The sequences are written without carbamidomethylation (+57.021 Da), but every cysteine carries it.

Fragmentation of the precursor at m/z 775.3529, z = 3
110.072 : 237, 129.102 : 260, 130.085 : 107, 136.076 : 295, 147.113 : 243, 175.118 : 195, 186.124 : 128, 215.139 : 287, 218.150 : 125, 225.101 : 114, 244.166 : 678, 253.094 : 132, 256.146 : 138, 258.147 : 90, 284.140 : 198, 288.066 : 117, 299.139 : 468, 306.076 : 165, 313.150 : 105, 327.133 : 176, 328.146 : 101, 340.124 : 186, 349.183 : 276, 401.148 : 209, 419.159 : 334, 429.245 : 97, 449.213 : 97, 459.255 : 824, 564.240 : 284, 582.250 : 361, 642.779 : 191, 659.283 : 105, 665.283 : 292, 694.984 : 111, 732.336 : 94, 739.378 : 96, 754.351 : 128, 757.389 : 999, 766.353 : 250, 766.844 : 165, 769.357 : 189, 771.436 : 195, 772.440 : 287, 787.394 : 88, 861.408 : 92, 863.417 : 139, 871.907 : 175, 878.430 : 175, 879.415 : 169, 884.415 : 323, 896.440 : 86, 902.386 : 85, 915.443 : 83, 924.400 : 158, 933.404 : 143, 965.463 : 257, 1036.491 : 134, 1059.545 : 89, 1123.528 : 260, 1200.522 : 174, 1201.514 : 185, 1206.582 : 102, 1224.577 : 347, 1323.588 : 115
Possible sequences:
- EISHDPSLKPWTASYDPGSAK + a calcium ion in place of two protons (+37.947 Da) (site open): 0.40
- other: 0.60
Observed mass: 2323.037 Da
Assigned peaks: 147.113 y1, 218.150 y2, 459.255 y5, 871.907 y16^2+, 732.336 y20^3+, 582.250 b5, 879.415 b8, 933.404 b16^2+, 129.102 y1-H2O, 130.085 y1-NH3, 449.213 b4-H2O, 564.240 b5-H2O, 861.408 b8-H2O, 924.400 b16-H2O^2+, 215.139 a2, 769.357 precursor-H2O^3+, 313.150 internal-PGSA, 340.124 internal-SHD, 110.072 imm H, 136.076 imm Y

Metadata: Sampled organism(s): Bos taurus. Recorded for this sample: strain: Holstein; material: rumen epithelium. Proteins were proteolysed with trypsin. These are HCD spectra acquired on Q Exactive HF.